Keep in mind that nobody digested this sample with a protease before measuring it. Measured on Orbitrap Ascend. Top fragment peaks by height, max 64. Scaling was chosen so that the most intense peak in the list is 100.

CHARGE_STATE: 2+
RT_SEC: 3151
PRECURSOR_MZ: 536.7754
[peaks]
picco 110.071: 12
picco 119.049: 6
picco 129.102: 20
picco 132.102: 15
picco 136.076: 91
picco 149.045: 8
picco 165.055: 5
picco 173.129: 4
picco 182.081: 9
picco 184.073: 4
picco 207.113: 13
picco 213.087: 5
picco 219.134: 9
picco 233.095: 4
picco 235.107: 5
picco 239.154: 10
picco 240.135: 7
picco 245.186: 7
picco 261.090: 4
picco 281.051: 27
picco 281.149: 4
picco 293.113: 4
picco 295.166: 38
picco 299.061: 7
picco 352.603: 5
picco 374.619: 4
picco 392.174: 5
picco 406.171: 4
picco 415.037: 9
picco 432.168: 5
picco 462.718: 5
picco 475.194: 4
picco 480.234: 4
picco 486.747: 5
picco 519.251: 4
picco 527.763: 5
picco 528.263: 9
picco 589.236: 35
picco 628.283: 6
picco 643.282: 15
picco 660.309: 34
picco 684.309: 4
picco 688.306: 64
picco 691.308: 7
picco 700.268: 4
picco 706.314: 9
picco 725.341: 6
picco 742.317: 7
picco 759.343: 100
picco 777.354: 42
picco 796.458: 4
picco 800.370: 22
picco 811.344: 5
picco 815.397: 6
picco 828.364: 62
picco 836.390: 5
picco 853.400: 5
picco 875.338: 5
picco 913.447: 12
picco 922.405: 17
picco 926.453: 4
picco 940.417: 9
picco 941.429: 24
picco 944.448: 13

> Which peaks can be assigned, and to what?
- 132.102: y_1 +L
- 245.186: y_2 +L
- 815.397: y_7
- 944.448: y_8 +E
- 691.308: b_6
- 828.364: b_7 +H
- 240.135: b_2-H2O
- 811.344: b_7-NH3
- 406.171: b_7-NH3++
- 462.718: b_8-NH3++
- 800.370: a_7
- 528.263: prec-NH3++
- 110.071: imm H

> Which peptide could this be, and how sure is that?
KEFDNGHLL
Confidence: 0.99
Close rivals: -

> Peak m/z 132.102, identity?
m/z 132.102: y_1, the last residue (L), charge 1+.

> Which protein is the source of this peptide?
E3 SUMO-protein ligase ZNF451 (ZNF451, Q9Y4E5), residues 178 to 186.